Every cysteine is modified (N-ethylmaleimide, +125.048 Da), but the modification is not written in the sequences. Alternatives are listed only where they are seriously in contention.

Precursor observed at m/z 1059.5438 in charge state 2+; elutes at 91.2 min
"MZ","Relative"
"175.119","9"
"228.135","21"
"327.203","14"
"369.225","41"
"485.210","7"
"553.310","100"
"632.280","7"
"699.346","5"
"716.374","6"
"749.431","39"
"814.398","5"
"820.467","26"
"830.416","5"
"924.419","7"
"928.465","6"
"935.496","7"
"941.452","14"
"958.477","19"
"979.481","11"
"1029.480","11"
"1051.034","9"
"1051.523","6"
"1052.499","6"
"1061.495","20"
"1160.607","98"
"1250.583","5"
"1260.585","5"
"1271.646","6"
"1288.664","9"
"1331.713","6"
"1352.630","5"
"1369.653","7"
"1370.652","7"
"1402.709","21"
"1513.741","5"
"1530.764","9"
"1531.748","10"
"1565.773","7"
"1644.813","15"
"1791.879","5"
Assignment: INVFNQNQPQDAPVPSPPR [almost certain]
PTMs: none
Explained intensity: 84%
Bond coverage: 13 of 18
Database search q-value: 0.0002
Taxon: Drosophila melanogaster
Precursor neutral mass: 2117.073 Da
Order not shown by the fragments: I1-N2, P9-Q10, P13-V14, P15-S16
Peak annotations: 553.31 -> y5, 1160.61 -> y11, 369.23 -> y3, 749.43 -> y7, 820.47 -> y8, 228.14 -> b2, 1402.71 -> y13, 958.48 -> b8, 1644.81 -> y15, 941.45 -> b8-17, 327.20 -> b3, 1288.66 -> y12, 1051.03 -> prec-17^2, 175.12 -> y1, 1530.76 -> y14, 935.50 -> y9, 1565.77 -> b14, 485.21 -> int NQNQ, 1370.65 -> b12 M+1, 1369.65 -> b12, 716.37 -> b6, 1271.65 -> y12-17, 1352.63 -> b12-17, 830.42 -> b7, 1513.74 -> y14-17, 1791.88 -> y16, 699.35 -> b6-17, 814.40 -> y15-17^2

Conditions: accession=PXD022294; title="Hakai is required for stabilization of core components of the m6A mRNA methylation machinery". Sample source (organism): Drosophila melanogaster. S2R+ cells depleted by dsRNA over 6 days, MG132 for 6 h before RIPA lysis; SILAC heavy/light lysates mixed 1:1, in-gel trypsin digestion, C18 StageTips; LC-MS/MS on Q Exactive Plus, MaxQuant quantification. Experimental condition: strain: S2R+; material: cells; silac mix: Hakai knockdown (heavy) vs lacZ control knockdown (light), forward. Proteolysis was carried out with trypsin. Tandem mass spectra were obtained on Q Exactive Plus by means of HCD fragmentation.